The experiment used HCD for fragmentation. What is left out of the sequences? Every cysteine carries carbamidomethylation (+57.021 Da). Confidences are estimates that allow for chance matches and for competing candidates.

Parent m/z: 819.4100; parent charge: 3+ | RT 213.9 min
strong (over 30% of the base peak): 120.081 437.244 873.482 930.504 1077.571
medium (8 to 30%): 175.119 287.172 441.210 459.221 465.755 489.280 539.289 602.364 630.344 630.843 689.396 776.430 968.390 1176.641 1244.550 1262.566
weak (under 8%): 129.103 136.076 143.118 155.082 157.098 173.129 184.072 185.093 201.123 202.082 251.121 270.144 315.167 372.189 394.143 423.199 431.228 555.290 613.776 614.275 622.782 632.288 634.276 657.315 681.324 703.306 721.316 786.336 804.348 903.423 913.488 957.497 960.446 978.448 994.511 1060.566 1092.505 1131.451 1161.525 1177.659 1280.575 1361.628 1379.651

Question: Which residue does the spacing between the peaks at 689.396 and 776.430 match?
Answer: The match is serine (S): gap 87.034, residue mass 87.032.

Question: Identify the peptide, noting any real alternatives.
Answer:
- GSGLGSPTSSFNSTVFGPSSLNSLR - 99%

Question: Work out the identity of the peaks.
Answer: 120.081: imm(F) | 155.082: internal GP | 157.098: internal SP-CO | 173.129: internal TV-CO | 175.119: y1 | 184.072: b3-H2O | 185.093: internal SP | 201.123: internal TV | 202.082: b3 | 287.172: a4 | 315.167: b4 | 372.189: b5 | 431.228: a6 | 437.244: y8++ | 441.210: b6-H2O | 459.221: b6 | 465.755: y9++ | 489.280: y4 | 539.289: y10++ | 602.364: y5 | 630.344: y12-H2O++ | 630.843: y12-H2O++ 13C | 689.396: y6 | 776.430: y7 | 873.482: y8 | 930.504: y9 | 960.446: b11-H2O | 978.448: b11 | 1077.571: y10 | 1092.505: b12 | 1161.525: b13-H2O | 1176.641: y11 | 1262.566: b14-H2O | 1280.575: b14 | 1361.628: b15-H2O | 1379.651: b15